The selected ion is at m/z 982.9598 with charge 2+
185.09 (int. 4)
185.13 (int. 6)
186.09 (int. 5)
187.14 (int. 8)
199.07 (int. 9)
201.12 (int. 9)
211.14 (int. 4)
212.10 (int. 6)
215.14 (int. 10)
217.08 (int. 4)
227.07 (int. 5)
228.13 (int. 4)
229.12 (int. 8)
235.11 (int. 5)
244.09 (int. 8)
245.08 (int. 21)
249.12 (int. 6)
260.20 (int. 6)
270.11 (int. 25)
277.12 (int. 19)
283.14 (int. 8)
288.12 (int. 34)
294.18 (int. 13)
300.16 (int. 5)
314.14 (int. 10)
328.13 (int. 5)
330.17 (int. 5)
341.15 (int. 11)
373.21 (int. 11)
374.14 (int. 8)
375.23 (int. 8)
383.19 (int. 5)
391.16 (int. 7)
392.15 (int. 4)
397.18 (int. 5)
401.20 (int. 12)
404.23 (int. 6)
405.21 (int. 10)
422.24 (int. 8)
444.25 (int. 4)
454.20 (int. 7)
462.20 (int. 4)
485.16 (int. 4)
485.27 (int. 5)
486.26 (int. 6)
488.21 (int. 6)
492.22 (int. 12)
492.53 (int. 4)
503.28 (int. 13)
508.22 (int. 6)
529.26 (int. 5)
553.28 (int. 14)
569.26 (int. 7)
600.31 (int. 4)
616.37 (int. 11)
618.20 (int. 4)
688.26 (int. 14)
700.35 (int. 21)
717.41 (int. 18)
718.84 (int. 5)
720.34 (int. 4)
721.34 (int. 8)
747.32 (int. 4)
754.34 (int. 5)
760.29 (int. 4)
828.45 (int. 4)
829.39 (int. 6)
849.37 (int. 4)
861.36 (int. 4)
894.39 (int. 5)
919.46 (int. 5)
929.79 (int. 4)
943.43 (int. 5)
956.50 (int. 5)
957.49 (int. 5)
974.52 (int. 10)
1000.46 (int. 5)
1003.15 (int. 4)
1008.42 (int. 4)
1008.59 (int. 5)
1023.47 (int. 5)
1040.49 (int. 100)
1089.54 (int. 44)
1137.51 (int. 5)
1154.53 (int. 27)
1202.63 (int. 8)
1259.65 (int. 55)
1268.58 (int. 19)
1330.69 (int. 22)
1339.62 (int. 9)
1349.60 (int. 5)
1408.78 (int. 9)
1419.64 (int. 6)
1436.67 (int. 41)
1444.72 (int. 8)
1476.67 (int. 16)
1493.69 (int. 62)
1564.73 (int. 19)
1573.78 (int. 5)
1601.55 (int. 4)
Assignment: ATDLAGPANNPNEFMQFK (0.99)
Modified residues: none
Theoretical neutral mass: 1963.9098 Da
Precursor mass error: -2.4 ppm
Explained intensity: 58%
Backbone bonds with an ion: 14 of 17
Protein: Pre-mRNA-splicing factor 8 (PRP8, P33334)
Taxon: Saccharomyces cerevisiae
Neutral mass: 1963.905 Da
Residues the ladder does not order: A1-D3, F17-K18
Ion assignments: {"LA internal": 185.13, "AN internal": 186.09, "TD-H2O internal": 199.07, "DL-CO internal": 201.12, "NP internal": 212.10, "TD internal": 217.08, "DL internal": 229.12, "NE internal": 244.09, "EF-CO internal": 249.12, "b3-H2O": 270.11, "EF internal": 277.12, "PAN internal": 283.14, "b3": 288.12, "y2": 294.18, "DLA internal": 300.16, "TDL internal": 330.17, "PNE internal": 341.15, "a4": 373.21, "b4-H2O": 383.19, "NEF internal": 391.16, "PANN internal": 397.18, "b4": 401.20, "y3-H2O": 404.23, "y3-NH3": 405.21, "y3": 422.24, "PNEF internal": 488.21, "b6": 529.26, "y4": 553.28, "y9-NH3^2": 569.26, "y5": 700.35, "y12^2": 718.84, "PNEFMQ internal": 747.32, "y6": 829.39, "y7": 943.43, "y8-NH3": 1023.47, "y8": 1040.49, "y9-NH3": 1137.51, "y9": 1154.53, "y10": 1268.58, "y11": 1339.62, "y12-NH3": 1419.64, "y12": 1436.67, "y13-NH3": 1476.67, "y13": 1493.69, "y14": 1564.73}

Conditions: Derived from Saccharomyces cerevisiae. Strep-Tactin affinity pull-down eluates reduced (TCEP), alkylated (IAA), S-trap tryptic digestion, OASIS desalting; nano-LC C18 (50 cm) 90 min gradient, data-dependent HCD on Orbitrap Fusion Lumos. Sample conditions: material: affinity pull-down eluate. Digestion protease: trypsin. The measurements were made on Orbitrap Fusion Lumos. Fragment peaks have been charge-reduced to 1+ wherever their charge could be determined.